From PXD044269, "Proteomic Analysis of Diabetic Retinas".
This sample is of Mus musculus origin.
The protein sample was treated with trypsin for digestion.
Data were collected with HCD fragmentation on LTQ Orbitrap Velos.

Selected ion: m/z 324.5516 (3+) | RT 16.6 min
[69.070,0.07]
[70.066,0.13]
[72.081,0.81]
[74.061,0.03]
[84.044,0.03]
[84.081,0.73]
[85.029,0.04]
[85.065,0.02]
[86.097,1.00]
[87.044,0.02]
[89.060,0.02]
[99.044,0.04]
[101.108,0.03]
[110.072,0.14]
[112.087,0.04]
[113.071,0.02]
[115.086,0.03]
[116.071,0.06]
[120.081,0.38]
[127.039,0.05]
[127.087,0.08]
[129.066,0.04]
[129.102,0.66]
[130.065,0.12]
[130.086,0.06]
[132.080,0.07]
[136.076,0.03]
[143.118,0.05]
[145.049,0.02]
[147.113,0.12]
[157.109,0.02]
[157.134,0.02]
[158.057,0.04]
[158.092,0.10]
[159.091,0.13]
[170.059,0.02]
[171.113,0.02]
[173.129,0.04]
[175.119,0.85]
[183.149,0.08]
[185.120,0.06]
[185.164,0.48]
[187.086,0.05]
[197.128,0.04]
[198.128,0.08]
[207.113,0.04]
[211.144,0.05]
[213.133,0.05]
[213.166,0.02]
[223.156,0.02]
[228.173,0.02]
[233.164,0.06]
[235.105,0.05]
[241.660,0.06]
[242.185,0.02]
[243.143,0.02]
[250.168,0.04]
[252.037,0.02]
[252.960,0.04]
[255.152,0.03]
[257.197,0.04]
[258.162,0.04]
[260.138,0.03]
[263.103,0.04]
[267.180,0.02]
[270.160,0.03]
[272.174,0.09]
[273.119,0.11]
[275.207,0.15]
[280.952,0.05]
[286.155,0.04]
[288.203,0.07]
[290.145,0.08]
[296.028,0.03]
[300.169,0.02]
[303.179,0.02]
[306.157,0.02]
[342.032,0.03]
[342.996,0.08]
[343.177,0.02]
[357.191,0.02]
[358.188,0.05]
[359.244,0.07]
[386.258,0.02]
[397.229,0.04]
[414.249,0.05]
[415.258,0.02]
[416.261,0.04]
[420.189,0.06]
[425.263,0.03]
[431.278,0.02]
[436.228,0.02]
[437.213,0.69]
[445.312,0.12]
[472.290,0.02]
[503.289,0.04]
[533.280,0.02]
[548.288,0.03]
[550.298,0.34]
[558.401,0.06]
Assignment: KVWIGIKK
Est. probability: 0.95
Mods: none
Molecular formula: C48H82N12O9
Calculated monoisotopic mass: 970.6328 Da
Error: +0.2 ppm
Share of listed intensity explained: 40%
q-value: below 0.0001
Protein's organism: Mus musculus
Observed mass: 970.633 Da
Annotated peaks: 86.097 is imm. L/I, 72.081 is imm. V, 84.081 is imm. K-NH3, 129.102 is y1-H2O, 275.207 is y2, 159.091 is imm. W, 445.312 is y4, 147.113 is y1, 130.086 is y1-NH3, 558.401 is y5, 414.249 is b3, 211.144 is b2-NH3, 397.229 is b3-NH3, 257.197 is y2-H2O, 101.108 is a1, 74.061 is y1++, 228.173 is b2, 223.156 is y4++, 386.258 is a3, 357.191 is internal-WIG